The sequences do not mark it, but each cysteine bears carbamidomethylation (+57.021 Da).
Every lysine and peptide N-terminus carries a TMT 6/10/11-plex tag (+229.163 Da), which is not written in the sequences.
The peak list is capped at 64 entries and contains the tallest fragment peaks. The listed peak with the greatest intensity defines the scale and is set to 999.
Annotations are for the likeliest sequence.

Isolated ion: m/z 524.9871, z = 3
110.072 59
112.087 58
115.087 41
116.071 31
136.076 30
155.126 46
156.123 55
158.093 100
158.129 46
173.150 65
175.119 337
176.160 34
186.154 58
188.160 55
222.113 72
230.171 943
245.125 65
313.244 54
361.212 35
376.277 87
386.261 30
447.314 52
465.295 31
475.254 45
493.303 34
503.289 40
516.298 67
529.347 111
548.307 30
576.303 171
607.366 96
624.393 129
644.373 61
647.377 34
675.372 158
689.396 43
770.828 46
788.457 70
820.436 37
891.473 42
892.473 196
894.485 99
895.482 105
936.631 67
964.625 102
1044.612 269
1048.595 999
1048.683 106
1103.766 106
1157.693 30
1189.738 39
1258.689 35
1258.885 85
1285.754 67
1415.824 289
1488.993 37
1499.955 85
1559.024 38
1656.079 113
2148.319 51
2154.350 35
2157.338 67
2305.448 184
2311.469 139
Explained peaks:
imm. R-NH3: 112.087
y1-NH3: 158.093
y1: 175.119
cleaved tag: 230.171
b4++: 465.295
y4: 529.347
y5: 644.373
b5: 1044.612
b6: 1157.693
b7: 1285.754
Leading candidate: VQKDDIQIR
Conf.: strong, 90%
Alternatives: -
PTMs: only the fixed ones
Chemical formula: C63[13C]8H123N17[15N]2O20
Monoisotopic mass: 1571.9401 Da
Explained intensity: 29%
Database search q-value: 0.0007
Protein match: Nuclear factor NF-kappa-B p105 subunit (NFKB1, P19838)
Protein positions: 275-283
Organism: Homo sapiens

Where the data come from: The specimen is from Homo sapiens. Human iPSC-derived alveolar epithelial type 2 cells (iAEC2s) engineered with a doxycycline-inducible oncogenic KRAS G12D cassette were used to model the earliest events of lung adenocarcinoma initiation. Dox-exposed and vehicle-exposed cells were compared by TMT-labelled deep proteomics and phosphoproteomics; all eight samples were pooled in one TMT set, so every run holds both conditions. Conditions of this sample: strain: iPSC line with NKX2-1 GFP and SFTPC tdTomato reporters; material: iPSC-derived alveolar epithelial type 2 cells; genotype: doxycycline-inducible KRAS G12D in AAVS1; extract: whole proteome; tmt mix: doxycycline vs vehicle. Cleavage enzyme: trypsin. Tandem mass spectra were obtained on Q Exactive HF-X. Multiply charged fragments may be listed at their singly charged m/z, since the data were charge-deconvoluted.